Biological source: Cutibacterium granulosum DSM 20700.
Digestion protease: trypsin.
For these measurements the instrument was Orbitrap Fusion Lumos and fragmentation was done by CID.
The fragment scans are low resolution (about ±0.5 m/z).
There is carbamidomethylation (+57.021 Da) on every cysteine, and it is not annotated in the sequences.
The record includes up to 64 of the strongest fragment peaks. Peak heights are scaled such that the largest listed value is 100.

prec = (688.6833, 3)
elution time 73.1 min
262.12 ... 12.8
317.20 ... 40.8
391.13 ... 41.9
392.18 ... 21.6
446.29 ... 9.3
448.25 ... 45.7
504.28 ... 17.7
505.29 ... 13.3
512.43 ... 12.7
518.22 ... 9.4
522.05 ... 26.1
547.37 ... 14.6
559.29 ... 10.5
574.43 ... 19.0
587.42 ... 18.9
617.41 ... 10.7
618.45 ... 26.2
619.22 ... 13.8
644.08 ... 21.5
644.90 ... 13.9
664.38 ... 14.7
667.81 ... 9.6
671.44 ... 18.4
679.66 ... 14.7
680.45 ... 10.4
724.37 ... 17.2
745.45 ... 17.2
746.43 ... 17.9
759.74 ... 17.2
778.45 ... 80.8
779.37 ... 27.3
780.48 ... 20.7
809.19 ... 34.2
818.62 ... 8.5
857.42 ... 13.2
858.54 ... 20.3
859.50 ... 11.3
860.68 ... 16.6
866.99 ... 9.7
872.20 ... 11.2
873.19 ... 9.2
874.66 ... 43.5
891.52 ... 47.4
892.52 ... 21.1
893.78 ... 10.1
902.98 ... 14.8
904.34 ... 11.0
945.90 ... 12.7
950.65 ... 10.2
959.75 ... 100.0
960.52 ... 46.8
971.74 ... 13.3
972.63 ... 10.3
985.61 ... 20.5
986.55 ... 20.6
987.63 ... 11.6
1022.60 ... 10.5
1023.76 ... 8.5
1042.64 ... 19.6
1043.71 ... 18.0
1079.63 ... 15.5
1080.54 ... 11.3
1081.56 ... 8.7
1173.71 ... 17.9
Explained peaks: 317.20 y3 +GLK | 448.25 y4 +M | 547.37 y5 +V | 618.45 y6 +A | 778.45 y7 +C | 891.52 y8 +I | 1022.60 y9 +M | 1079.63 y10 +G | 857.42 b7 | 985.61 b9 +GA | 1042.64 b10 +G | 522.05 b10^2 | 1173.71 b11 +M | 644.08 b12^2 +I | 809.19 b15^2 +CAV | 874.66 b16^2 +M | 902.98 b17^2 +G | 959.75 b18^2 +L | 950.65 b18-H2O^2 | 587.42 b11^2 or a5 | 779.37 y7 iso1 | 892.52 y8 iso1 | 1023.76 y9 iso1 | 1080.54 y10 iso1
Assignment: REEISEIGAGMICAVMGLK [0.99]
Elemental formula: C86H150N24O28S3 | Calculated monoisotopic mass: 2063.0214 Da | Backbone bonds with an ion: 11 of 18 | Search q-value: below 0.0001 | Source protein: Elongation factor G (fusA, A0A9X5LUN3) | Residues: 365-383 | Order not shown by the fragments: R1-I7, G8-A9